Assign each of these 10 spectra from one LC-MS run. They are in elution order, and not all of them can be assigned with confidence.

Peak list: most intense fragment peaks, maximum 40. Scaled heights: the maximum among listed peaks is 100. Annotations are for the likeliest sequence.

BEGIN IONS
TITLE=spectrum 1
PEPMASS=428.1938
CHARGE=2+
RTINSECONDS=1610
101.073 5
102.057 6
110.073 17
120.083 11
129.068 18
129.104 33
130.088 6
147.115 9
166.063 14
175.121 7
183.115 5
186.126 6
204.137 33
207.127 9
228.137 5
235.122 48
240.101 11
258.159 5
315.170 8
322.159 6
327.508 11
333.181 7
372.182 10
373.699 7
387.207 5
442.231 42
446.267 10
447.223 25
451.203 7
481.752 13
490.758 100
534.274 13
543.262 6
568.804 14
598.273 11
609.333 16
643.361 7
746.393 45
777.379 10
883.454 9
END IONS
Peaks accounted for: no assignments
Assignment: unassigned

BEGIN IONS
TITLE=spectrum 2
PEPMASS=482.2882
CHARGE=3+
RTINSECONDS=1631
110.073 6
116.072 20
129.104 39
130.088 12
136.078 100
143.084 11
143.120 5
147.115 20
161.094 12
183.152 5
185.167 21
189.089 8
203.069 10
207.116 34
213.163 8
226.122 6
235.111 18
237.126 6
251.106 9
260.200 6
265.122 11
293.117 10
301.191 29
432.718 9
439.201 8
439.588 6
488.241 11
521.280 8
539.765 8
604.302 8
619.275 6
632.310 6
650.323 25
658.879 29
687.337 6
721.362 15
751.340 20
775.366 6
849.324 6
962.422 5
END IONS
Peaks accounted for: 147.12 -> y_1 +K, 658.88 -> y_12^2, 130.09 -> y_1-17, 136.08 -> Y immonium
Assignment: KPIYRPLGSTANK, possible

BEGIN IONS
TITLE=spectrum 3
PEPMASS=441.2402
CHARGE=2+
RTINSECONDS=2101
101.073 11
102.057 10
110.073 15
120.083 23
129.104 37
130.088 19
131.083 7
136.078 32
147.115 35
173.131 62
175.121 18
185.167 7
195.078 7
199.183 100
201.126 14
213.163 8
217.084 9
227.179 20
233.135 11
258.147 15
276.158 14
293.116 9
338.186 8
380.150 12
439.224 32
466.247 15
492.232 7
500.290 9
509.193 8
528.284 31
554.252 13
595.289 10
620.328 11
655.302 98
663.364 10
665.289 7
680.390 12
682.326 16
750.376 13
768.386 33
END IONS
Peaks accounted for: 147.12 -> y_1 +K, 276.16 -> y_2 +E, 439.22 -> y_3 +Y, 554.25 -> y_4 +D, 655.30 -> y_5 +T, 768.39 -> y_6 +L, 227.18 -> b_2 +LL, 129.10 -> y_1-18, 130.09 -> y_1-17, 258.15 -> y_2-18, 750.38 -> y_6-18, 199.18 -> a_2, 217.08 -> int TD, 293.12 -> int YE, 380.15 -> int TDY, 509.19 -> int TDYE, 102.06 -> E immonium, 136.08 -> Y immonium
Assignment: LLTDYEK, confident

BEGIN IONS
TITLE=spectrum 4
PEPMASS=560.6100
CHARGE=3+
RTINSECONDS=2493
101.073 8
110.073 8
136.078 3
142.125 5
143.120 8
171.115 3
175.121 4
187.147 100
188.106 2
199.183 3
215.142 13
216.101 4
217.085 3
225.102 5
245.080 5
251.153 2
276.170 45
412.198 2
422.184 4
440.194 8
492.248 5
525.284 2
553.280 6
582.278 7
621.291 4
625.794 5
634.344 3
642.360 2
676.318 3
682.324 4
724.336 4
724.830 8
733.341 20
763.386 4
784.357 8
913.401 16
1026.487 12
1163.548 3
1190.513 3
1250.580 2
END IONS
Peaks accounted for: no assignments
Assignment: not identified

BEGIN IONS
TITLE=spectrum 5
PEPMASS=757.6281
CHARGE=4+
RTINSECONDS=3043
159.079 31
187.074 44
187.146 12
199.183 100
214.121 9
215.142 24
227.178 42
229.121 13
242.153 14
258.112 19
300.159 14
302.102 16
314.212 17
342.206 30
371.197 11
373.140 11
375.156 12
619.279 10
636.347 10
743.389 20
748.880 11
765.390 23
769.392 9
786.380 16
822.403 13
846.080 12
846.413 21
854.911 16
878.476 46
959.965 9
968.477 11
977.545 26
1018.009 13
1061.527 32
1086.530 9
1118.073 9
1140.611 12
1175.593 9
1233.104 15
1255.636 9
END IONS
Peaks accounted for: no assignments
Assignment: unassigned

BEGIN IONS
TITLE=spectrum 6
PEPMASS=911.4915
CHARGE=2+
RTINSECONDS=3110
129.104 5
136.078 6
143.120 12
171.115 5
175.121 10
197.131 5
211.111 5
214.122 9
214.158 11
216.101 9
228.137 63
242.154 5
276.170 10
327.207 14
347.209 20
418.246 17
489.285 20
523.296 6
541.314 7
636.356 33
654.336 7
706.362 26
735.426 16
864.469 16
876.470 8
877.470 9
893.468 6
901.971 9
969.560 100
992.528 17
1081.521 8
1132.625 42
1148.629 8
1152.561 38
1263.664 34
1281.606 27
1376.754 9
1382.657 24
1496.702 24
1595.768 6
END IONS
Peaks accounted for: 175.12 -> y_1 +R, 969.56 -> y_9, 1132.63 -> y_10 +Y, 1263.66 -> y_11 +M, 1376.75 -> y_12 +L, 129.10 -> a_2, 242.15 -> int GAI, 136.08 -> Y immonium
Assignment: VGTSTLMYPTGAINLQR, probable
Another precursor seems to contribute: INVNTEC(+57.02)QEVFAAATR (2+), giving 228.14 -> b_2, 276.17 -> y_2, 327.21 -> b_3, 347.21 -> y_3, 418.25 -> y_4, 489.29 -> y_5, 636.36 -> y_6, 735.43 -> y_7, 864.47 -> y_8, 992.53 -> y_9, 1152.56 -> y_10, 1281.61 -> y_11, 1382.66 -> y_12, 1496.70 -> y_13, 1595.77 -> y_14

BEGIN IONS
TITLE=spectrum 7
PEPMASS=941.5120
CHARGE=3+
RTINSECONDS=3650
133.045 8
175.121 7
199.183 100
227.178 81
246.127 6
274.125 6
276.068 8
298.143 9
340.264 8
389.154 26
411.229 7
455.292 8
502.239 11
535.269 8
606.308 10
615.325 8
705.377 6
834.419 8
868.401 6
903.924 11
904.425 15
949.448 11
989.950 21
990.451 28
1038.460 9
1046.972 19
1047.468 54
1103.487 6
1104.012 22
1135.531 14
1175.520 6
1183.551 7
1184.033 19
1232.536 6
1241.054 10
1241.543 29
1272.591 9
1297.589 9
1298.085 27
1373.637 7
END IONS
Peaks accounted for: no assignments
Assignment: no confident match

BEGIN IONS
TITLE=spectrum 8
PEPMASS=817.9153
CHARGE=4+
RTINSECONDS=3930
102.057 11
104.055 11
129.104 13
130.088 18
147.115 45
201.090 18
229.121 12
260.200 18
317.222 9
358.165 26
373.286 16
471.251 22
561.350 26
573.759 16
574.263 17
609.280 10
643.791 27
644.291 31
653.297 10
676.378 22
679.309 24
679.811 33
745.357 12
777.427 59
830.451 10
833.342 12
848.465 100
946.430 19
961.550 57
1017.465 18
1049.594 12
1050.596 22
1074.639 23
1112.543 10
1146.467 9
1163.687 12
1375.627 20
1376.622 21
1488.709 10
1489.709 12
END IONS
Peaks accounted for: no assignments
Assignment: not identified

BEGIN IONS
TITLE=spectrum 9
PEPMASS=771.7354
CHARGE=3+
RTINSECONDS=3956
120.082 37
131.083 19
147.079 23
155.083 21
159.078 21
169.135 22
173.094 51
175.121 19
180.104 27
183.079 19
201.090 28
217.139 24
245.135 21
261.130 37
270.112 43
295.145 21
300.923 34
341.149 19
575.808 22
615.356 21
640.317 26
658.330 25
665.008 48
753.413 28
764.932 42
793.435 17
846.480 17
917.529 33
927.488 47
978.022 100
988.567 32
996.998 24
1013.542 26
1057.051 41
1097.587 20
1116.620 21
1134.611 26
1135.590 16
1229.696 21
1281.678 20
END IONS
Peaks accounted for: no assignments
Assignment: no reliable match

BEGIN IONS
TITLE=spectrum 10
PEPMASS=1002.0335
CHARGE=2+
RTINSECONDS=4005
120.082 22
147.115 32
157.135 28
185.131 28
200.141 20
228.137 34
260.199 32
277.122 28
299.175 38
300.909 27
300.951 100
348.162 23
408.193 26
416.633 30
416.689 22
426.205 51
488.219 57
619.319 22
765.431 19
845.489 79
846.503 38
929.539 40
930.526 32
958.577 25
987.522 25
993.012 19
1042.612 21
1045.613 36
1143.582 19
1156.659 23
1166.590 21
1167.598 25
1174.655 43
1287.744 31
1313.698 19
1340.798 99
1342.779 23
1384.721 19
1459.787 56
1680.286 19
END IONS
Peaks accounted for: no assignments
Assignment: unidentified

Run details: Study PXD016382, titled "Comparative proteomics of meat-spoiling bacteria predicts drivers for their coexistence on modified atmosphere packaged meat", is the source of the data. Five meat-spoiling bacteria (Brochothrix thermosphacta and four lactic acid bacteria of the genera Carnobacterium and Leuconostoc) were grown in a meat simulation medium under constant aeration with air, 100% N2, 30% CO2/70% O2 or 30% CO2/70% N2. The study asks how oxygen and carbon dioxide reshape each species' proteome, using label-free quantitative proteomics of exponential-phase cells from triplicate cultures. Sample details: material: bacterial cells; medium: meat simulation medium; time: exponential growth phase. Proteins were cut into peptides with trypsin. MS/MS on Q Exactive HF-X, fragmentation by HCD.